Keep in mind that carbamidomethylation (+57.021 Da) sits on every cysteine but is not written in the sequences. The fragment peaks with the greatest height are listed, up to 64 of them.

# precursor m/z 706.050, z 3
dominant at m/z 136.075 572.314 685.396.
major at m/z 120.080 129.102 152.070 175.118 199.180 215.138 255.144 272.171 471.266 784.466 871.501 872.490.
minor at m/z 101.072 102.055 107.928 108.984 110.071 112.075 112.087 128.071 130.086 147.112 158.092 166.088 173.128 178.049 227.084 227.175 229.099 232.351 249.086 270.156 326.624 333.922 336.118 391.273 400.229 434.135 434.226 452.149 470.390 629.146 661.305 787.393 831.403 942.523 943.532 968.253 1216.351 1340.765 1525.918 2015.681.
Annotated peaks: 101.072 is Q immonium; 112.087 is R-17 immonium; 129.102 is a1; 136.075 is Y immonium; 158.092 is y1-17; 175.118 is y1; 215.138 is internal LT; 255.144 is y2-17; 272.171 is y2; 400.229 is y3; 471.266 is y4; 572.314 is y5; 685.396 is y6; 784.466 is y7; 871.501 is y8
Best candidate: (carb)-IPTARRCLYASVLTAQPR
Certainty: confident
Alternative assignments: nothing close
Mods: carbamylation on the N-terminus
Bonds covered: 8 of 17
Protein: Elongation factor 2 (EEF2, P13639)
Taxon: Homo sapiens
Measured neutral mass: 2115.128 Da
Residues whose order the peaks leave open: I1-A10

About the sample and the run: Organism: Homo sapiens. Conditions of this sample: strain: HUVEC (primary human umbilical vein endothelial cells); material: endothelial cells; treatment: interleukin 1-beta; extract: nuclear protein fraction; method: label-free DDA, Q Exactive. Fragmentation was carried out by HCD.